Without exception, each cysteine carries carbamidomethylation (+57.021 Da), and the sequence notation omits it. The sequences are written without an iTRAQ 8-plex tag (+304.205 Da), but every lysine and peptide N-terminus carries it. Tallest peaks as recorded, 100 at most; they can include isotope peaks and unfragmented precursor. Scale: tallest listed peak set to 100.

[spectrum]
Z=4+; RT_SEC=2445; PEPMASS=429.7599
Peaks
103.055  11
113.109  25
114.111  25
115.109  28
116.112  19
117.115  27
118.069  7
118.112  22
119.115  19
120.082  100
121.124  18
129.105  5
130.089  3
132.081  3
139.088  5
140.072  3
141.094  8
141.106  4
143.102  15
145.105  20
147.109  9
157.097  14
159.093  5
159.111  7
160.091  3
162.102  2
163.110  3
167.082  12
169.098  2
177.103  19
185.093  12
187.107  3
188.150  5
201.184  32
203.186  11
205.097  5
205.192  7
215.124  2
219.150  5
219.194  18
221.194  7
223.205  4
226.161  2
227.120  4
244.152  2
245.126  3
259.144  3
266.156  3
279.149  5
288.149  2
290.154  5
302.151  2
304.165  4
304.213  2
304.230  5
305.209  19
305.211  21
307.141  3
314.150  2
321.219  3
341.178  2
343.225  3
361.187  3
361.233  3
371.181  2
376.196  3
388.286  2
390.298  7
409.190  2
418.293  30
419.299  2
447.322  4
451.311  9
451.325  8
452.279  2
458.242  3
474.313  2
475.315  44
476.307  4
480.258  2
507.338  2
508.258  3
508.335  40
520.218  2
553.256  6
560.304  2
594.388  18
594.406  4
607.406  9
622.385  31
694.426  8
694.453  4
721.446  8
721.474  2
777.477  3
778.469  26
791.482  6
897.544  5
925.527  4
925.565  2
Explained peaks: y1 (451.33), y1^2 (226.16), y2 (508.34), y3 (607.41), y3^2 (304.21), y4 (694.43), y5 (791.48), b1 (418.29), b2 (475.32), b3 (622.39), b4 (721.45), b5 (778.47), b6 (925.53), a1 (390.30), a2 (447.32), a3 (594.39), a6 (897.54), GFV internal (304.17), PSVG internal (341.18), GFVG internal (361.19), tag ion (305.21), tag reporter (113.11), tag reporter (114.11), tag reporter (115.11), tag reporter (116.11), tag reporter (117.12), tag reporter (118.11), tag reporter (119.12), b1 iso1 (419.30)
Rank 1: IGFVGFPSVGK (99%)
Modified residues: only the fixed ones; Elemental formula: C68[13C]14H130N18[15N]2O19; Monoisotopic mass: 1715.0232 Da; Share of listed intensity explained: 46%; Species: Mus musculus; Measured neutral mass: 1715.010 Da; Residues whose order the peaks leave open: none

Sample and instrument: Organism(s): Mus musculus. Sample conditions: material: cultured fibroblast cells; time: 24 h treatment; medium: DMEM with 10% fetal bovine serum; mixed in run: normal NIH-3T3 and Ras-transformed NIH-3T3 cells treated with vehicle (DMSO), geldanamycin, PU-H71 or pochoxime A. enzyme=trypsin. The mass spectrometer used for acquisition was TripleTOF 5600.